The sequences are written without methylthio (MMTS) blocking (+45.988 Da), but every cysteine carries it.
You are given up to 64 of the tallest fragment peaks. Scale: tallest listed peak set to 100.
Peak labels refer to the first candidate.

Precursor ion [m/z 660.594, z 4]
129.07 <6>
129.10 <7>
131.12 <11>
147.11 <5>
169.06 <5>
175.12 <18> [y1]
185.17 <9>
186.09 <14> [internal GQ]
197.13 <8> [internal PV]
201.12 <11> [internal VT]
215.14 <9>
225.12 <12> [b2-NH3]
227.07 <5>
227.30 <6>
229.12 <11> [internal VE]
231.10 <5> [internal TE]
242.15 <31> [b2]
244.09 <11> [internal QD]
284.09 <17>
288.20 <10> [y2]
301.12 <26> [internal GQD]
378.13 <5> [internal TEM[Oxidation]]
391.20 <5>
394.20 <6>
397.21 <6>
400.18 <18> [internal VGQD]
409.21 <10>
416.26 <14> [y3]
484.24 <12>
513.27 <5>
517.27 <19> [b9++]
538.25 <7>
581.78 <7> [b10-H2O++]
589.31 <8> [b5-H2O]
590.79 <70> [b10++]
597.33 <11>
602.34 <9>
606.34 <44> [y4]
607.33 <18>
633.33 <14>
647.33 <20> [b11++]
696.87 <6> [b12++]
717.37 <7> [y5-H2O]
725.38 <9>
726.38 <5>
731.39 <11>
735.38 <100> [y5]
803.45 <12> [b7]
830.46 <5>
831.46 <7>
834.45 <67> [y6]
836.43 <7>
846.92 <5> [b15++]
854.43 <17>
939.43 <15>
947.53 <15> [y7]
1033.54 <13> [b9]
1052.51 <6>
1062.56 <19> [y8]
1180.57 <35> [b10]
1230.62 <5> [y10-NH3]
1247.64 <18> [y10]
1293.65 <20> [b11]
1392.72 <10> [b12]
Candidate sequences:
1. LQVEHPVTEM[Oxidation]IVGQDLVEW[Trp->Kynurenin]QIR 0.90
Formula: C116H187N31O37S
Matched intensity: 72%
Backbone bonds with an ion: 14 of 21
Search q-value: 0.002
Observed mass: 2638.347 Da

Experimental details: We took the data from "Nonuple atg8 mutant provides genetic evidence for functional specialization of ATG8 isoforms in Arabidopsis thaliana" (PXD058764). organism=Arabidopsis thaliana. Sample conditions: strain: Col-0; material: seedlings, 7-day-old; extract: streptavidin pull-down of biotinylated proteins, on-bead trypsin digest. Digested with trypsin. Measured on Orbitrap Exploris 480 (HCD).